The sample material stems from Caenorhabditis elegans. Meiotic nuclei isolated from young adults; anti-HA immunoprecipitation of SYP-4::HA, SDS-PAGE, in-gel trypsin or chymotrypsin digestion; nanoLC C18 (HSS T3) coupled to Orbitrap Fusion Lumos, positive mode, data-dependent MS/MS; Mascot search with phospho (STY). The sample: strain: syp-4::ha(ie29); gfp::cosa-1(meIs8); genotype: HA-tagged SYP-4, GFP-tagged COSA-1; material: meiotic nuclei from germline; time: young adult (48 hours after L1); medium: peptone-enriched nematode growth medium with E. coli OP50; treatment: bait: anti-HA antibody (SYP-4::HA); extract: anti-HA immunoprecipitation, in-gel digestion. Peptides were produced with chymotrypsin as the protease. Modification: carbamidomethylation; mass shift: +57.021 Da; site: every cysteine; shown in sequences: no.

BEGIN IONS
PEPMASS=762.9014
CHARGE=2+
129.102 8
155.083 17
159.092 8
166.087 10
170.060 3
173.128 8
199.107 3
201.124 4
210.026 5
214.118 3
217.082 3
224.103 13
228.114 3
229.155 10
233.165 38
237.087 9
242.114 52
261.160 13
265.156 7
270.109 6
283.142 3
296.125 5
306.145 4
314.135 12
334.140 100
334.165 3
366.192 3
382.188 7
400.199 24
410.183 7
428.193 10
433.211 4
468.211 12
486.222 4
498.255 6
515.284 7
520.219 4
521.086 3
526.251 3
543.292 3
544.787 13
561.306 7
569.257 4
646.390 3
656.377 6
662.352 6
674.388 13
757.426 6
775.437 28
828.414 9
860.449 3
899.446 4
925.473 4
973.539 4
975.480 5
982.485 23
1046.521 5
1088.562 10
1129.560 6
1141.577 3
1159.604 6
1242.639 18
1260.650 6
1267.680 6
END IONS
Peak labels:
166.09,y1
265.16,y2
261.16,b2
433.21,b4
561.31,b5
674.39,b6
775.44,b7
973.54,b9
1088.56,b10
544.79,b10(2+)
1159.60,b11
1260.65,b12
543.29,b5-H2O
656.38,b6-H2O
757.43,b7-H2O
1242.64,b12-H2O
233.17,a2
646.39,a6
296.13,internal-PTD-H2O
314.14,internal-PTD
486.22,internal-PTDAT
Plausible peptides:
  LFGDKITPTDATVF - 0.99
Modifications: none
Formula: C71H109N15O22
Precursor error: +0.7 ppm
Backbone bonds with an ion: 10 of 13
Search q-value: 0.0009
Measured neutral mass: 1523.788 Da
Residues whose order the peaks leave open: L1-F2, G3-D4, P8-T9